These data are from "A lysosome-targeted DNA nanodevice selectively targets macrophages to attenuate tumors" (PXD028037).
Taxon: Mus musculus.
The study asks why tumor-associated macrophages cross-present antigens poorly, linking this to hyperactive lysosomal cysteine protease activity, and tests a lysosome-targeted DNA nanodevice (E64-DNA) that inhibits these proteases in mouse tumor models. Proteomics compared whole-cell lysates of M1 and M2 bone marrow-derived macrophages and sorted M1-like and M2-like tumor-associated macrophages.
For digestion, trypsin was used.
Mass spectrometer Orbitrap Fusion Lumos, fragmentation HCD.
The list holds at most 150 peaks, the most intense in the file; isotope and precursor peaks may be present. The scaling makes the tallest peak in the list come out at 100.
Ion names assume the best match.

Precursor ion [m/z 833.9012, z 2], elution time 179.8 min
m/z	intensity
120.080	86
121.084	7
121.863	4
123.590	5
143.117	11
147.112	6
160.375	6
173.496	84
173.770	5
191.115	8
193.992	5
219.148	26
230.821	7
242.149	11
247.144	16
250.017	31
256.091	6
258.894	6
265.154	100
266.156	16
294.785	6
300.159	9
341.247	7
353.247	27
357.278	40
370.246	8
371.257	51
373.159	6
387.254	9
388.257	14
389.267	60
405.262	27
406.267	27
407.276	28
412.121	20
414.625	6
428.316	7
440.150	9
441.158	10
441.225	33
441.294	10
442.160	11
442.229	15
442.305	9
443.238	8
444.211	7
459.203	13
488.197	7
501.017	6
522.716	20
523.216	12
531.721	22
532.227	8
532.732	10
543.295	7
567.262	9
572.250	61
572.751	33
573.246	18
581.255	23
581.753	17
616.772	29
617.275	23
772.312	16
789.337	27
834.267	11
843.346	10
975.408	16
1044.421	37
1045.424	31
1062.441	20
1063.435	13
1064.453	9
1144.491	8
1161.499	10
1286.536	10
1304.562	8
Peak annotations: 265.154: y2+; 120.080: imm(F); 1044.421: b11-H2O+; 1045.424: b11-H2O+ iso1; 789.337: b8+; 1062.441: b11+; 975.408: b10+; 772.312: b8-NH3+; 266.156: y2+ iso1; 247.144: y2-H2O+; 1063.435: b11+ iso1; 459.203: b5+; 242.149: internal GIA; 1161.499: b12+; 1286.536: b14-NH3+; 843.346: b9-NH3+; 1144.491: b12-NH3+; 121.084: imm(F) iso1
Possible peptides:
#1 MGGNVC(cam)GIADSVAAVFV (90%)
Formula: C71H115N19O23S2
Mass error: +1.4 ppm
Bonds covered: 6 of 16
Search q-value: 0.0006
Protein: Cathepsin O (Ctso, Q8BM88)
Residues whose order the peaks leave open: M1-V5, C6-I8, A9-D10, A13-V15, F16-V17